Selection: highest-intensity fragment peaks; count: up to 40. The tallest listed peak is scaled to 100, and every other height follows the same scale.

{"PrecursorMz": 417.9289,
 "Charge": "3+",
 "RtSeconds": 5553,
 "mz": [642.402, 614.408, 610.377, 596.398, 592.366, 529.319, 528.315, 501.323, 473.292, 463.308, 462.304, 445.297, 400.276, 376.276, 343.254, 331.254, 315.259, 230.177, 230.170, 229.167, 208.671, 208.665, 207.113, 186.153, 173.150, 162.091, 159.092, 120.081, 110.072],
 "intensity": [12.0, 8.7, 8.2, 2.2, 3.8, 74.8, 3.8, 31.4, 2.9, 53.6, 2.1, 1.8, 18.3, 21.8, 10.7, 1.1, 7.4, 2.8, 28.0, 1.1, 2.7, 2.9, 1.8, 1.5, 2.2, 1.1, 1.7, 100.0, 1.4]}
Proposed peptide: [TMT6plex]-IGELFSK[TMT6plex], 99%
Modified residues: a TMT 6/10/11-plex tag on the N-terminus and a TMT 6/10/11-plex tag on K7
Formula: C53[13C]8H100N10[15N]2O15
Calculated mass: 1250.7640 Da
Explained intensity: 92%
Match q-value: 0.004
Observed mass: 1250.765 Da
Order not fixed by the main ion series: none
Matched peaks: 120.081 imm. F, 230.170 intact tag, 315.259 a1, 343.254 b1, 376.276 y1, 400.276 b2, 445.297 y2-H2O, 463.308 y2, 501.323 a3, 529.319 b3, 592.366 y3-H2O, 610.377 y3, 614.408 a4, 642.402 b4

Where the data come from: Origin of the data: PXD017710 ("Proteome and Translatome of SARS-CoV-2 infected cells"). Biological source: Homo sapiens. Protein digestion was performed with trypsin. The fragmentation method was HCD, and the measurements were made on Q Exactive HF.